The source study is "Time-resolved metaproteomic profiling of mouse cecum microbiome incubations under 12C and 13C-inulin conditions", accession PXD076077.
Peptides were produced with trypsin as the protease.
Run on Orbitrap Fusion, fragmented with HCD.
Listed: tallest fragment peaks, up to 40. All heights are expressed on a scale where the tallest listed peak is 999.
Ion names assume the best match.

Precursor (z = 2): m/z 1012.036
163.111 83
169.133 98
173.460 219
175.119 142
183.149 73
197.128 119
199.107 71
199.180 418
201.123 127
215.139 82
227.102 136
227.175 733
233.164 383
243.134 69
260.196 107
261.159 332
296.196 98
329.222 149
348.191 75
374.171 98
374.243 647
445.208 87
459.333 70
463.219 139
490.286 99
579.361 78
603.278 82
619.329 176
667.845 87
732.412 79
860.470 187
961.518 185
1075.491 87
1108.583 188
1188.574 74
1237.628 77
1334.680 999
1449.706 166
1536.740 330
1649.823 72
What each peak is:
m/z 199.107: internal PE-CO
m/z 199.180: a2
m/z 201.123: internal LS
m/z 215.139: internal IE-CO
m/z 227.102: internal PE
m/z 227.175: b2
m/z 233.164: internal LF-CO
m/z 243.134: internal IE
m/z 260.196: y2
m/z 261.159: internal LF
m/z 348.191: internal FLS
m/z 374.171: internal PEF
m/z 374.243: b3
m/z 463.219: internal FLSD
m/z 490.286: y4
m/z 603.278: internal PEFTGA
m/z 619.329: y5
m/z 667.845: y12^2
m/z 732.412: y6
m/z 860.470: y8
m/z 961.518: y9
m/z 1108.583: y10
m/z 1237.628: y11
m/z 1334.680: y12
m/z 1449.706: y13
m/z 1536.740: y14
m/z 1649.823: y15
Sequences that fit:
* LLFLSDPEFTGAIETEIK | 0.99
Modifications: none
Chemical formula: C94H147N19O30
Calculated mass: 2022.0561 Da
Explained intensity: 82%
Backbone bonds with an ion: 13 of 17
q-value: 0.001
Precursor neutral mass: 2022.057 Da
Residues whose order the peaks leave open: G11-A12, T15-E16, I17-K18